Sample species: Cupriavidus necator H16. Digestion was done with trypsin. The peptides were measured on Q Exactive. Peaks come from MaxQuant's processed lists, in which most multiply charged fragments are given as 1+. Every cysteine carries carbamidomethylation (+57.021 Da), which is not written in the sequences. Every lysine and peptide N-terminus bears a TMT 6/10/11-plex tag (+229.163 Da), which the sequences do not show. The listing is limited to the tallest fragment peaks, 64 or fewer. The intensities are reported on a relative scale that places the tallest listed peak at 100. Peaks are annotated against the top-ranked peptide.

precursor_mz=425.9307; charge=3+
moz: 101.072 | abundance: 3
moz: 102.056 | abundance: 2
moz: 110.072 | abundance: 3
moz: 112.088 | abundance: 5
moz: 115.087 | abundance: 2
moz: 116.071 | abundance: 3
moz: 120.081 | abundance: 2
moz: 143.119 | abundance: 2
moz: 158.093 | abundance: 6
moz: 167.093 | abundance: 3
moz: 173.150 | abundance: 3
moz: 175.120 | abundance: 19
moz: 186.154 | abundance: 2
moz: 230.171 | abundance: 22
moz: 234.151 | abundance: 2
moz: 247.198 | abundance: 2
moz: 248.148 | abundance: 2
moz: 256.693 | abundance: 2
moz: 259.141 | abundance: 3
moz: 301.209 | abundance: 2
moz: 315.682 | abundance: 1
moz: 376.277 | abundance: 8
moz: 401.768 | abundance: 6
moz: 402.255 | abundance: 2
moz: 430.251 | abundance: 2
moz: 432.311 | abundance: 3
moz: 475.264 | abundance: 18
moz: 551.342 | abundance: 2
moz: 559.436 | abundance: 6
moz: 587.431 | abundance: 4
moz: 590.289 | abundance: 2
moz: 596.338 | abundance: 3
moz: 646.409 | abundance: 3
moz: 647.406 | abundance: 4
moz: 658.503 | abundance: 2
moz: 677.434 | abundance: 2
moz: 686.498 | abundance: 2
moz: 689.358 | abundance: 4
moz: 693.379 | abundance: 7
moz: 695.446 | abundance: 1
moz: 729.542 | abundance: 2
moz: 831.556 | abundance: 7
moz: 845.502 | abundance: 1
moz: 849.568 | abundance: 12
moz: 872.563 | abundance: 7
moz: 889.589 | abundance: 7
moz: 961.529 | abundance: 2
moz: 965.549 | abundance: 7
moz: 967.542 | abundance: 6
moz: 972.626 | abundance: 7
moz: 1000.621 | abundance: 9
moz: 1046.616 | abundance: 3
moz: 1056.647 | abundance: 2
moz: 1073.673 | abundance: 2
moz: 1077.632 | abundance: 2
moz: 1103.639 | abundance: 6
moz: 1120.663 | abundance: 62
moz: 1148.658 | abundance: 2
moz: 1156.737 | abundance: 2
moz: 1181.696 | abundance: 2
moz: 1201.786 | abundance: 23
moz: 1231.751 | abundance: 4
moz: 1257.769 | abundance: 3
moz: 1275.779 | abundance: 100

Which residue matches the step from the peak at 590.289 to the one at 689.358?
Between the peaks lies a gap of 99.069, matching valine (V), for which the residue mass is 99.068.

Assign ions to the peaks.
175.120 = y(1) | 475.264 = y(4) | 590.289 = y(5) | 689.358 = y(6) | 587.431 = b(1) | 686.498 = b(2) | 872.563 = b(4) | 1000.621 = b(5) | 551.342 = b(6)++ | 158.093 = y(1)-NH3 | 259.141 = y(2)-NH3 | 559.436 = a(1) | 658.503 = a(2) | 972.626 = a(5) | 1275.779 = precursor | 101.072 = imm(Q) | 112.088 = imm(R-NH3) | 230.171 = cleaved tag

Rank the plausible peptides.
- KVDAQTR | 0.99

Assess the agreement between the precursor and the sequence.
-0.8 ppm, based on a calculated m/z of 425.9310.

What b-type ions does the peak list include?
b1, b2, b4, b5 and b6.

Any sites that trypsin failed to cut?
1 found, after K1.